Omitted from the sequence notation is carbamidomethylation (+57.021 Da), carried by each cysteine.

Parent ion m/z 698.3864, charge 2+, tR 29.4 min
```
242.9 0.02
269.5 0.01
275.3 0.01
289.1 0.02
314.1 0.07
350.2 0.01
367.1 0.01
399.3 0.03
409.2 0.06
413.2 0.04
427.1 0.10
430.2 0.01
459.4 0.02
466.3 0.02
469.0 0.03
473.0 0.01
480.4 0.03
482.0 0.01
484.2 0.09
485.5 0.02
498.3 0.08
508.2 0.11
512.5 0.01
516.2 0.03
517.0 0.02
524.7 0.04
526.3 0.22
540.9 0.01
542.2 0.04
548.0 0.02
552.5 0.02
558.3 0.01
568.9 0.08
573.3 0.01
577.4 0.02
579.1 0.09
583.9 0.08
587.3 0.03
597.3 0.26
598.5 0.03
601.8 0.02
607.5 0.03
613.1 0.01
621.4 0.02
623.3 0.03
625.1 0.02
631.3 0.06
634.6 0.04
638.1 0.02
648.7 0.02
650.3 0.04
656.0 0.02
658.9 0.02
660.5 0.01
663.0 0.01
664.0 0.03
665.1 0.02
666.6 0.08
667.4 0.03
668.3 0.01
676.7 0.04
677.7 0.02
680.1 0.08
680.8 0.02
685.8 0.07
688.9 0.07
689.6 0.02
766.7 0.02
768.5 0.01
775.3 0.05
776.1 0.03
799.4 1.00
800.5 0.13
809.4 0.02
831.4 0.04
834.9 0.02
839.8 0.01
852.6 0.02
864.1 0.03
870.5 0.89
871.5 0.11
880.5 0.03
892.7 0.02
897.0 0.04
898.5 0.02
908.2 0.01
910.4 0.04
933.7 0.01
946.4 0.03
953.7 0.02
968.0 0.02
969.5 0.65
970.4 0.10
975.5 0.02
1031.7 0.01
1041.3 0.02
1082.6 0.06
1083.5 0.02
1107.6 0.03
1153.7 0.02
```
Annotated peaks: b3 (314.1) | a4 (399.3) | b4-H2O (409.2) | b4 (427.1) | b5-H2O (508.2) | y5 (516.2) | b5 (526.3) | y6 (587.3) | b6 (597.3) | b6 iso1 (598.5) | y8 (799.4) | y8 iso1 (800.5) | y9 (870.5) | y9 iso1 (871.5) | b9 (880.5) | y10 (969.5) | y10 iso1 (970.4) | y11 (1082.6) | y11 iso1 (1083.5) | b12 (1107.6)
Peptide call: ELAIVAPDAGAVNR [99%]
Formula: C60H102N18O20
Calculated mass: 1394.7518 Da
Precursor mass error: +4.6 ppm
Explained intensity: 63%
Cleavages seen: 7 of 13
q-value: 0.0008
Precursor neutral mass: 1394.758 Da
Stretches of unproven order: E1-A3, P7-D8, G10-V12, N13-R14

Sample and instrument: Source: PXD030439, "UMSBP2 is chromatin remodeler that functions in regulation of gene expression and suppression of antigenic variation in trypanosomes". Biological source: Trypanosoma brucei. The sample: material: cell lysate; treatment: affinity pull-down with TbUMSBP2 bait; extract: high-salt eluate, SDS-PAGE gel band, tryptic digest. Peptides were produced with trypsin as the protease. Instrument used: LTQ Orbitrap. Fragmentation used: CID. Fragment m/z values are accurate only to about 0.5.